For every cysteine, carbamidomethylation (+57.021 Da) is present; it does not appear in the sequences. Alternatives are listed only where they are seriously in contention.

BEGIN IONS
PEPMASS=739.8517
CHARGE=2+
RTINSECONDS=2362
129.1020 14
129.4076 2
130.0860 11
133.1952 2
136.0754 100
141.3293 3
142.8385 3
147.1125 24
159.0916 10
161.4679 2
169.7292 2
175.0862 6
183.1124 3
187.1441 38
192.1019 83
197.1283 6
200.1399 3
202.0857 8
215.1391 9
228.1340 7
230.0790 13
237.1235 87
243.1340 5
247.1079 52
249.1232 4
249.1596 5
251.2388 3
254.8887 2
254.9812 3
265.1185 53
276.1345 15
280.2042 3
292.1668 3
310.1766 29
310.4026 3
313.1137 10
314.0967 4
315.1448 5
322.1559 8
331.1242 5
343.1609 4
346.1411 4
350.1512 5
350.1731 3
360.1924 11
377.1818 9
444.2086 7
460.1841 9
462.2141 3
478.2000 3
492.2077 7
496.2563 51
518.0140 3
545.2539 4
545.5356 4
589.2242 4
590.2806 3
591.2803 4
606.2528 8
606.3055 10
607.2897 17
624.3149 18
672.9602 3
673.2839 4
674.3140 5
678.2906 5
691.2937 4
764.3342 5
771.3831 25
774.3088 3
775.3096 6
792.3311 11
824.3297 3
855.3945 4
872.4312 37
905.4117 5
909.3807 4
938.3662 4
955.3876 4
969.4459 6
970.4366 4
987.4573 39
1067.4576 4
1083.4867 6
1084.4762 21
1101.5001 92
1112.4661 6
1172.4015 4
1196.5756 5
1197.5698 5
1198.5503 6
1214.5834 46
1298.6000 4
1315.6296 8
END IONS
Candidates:
1. YTINDTFQWYK: 99%
Mods: none
Molecular formula: C71H95N15O20
Theoretical neutral mass: 1477.6878 Da
Mass error: +0.7 ppm
Explained intensity: 78%
Cleavages seen: 10 of 10
Protein's organism: Flavobacterium johnsoniae
Measured neutral mass: 1477.689 Da
Order not shown by the fragments: none
What each peak is: y1-H2O = 129.1020, y1-NH3 = 130.0860, imm(Y) = 136.0754, y1 = 147.1125, imm(W) = 159.0916, int. TI-CO = 187.1441, int. TI-H2O = 197.1283, int. IN-CO = 200.1399, int. TI = 215.1391, int. IN = 228.1340, int. ND = 230.0790, a2 = 237.1235, b2-H2O = 247.1079, int. TF = 249.1232, b2 = 265.1185, int. FQ = 276.1345, y2-H2O = 292.1668, y2 = 310.1766, int. NDT-H2O = 313.1137, int. QW = 315.1448, int. WY-CO = 322.1559, int. NDT = 331.1242, int. IND = 343.1609, int. WY = 350.1512, b3-H2O = 360.1924, int. TFQ = 377.1818, int. TIND = 444.2086, int. FQW = 462.2141, int. DTFQ = 492.2077, y3 = 496.2563, y4-H2O = 606.3055, y4-NH3 = 607.2897, y4 = 624.3149, b6-NH3 = 691.2937, y5 = 771.3831, b7 = 855.3945, y6 = 872.4312, y7-H2O = 969.4459, y7-NH3 = 970.4366, y7 = 987.4573, y8-H2O = 1083.4867, y8-NH3 = 1084.4762, y8 = 1101.5001, y9-H2O = 1196.5756, y9-H2O 13C = 1197.5698, y9 = 1214.5834, y10-NH3 = 1298.6000, y10 = 1315.6296

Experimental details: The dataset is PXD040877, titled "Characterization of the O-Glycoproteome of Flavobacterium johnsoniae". Sample organism: Flavobacterium johnsoniae UW101. Sample conditions: strain: UW101; extract: SDS-PAGE gel bands, trypsin digest. The proteins underwent trypsin digestion. The mass spectrometer used for acquisition was Orbitrap Fusion Lumos.